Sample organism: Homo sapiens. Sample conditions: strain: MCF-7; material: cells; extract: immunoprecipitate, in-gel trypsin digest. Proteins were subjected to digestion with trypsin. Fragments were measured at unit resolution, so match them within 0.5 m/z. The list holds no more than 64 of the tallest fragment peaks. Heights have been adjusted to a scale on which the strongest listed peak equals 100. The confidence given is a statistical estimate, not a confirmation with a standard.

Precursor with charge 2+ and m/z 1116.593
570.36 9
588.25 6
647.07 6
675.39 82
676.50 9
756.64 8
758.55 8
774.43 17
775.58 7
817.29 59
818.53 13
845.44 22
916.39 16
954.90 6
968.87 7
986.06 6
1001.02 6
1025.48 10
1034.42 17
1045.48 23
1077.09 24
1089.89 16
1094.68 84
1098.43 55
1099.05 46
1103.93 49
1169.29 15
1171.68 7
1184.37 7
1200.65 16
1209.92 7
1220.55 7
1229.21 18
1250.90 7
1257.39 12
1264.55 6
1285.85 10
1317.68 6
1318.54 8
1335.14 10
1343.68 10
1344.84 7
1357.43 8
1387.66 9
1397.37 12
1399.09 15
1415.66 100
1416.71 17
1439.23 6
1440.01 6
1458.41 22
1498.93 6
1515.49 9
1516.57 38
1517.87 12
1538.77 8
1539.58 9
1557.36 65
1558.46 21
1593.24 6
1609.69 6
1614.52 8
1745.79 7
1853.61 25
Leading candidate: [+26.0157]-AFELTQTPSSVEAAVGGTVTIK, 85%
Modified residues: an acetaldehyde adduct on the N-terminus
Calculated mass: 2231.1685 Da
Explained intensity: 40%
Bonds covered: 11 of 21
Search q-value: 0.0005
Measured neutral mass: 2231.171 Da
Fragment assignments:
570.36 → b5-H2O
588.25 → b5
675.39 → y7
676.50 → y7 13C
774.43 → y8
775.58 → y8 13C
817.29 → b7
845.44 → y9
916.39 → y10
1045.48 → y11
1318.54 → y14
1387.66 → b13
1415.66 → y15
1416.71 → y15 13C
1458.41 → b14
1516.57 → y16
1539.58 → b15-H2O
1614.52 → b16
1745.79 → y18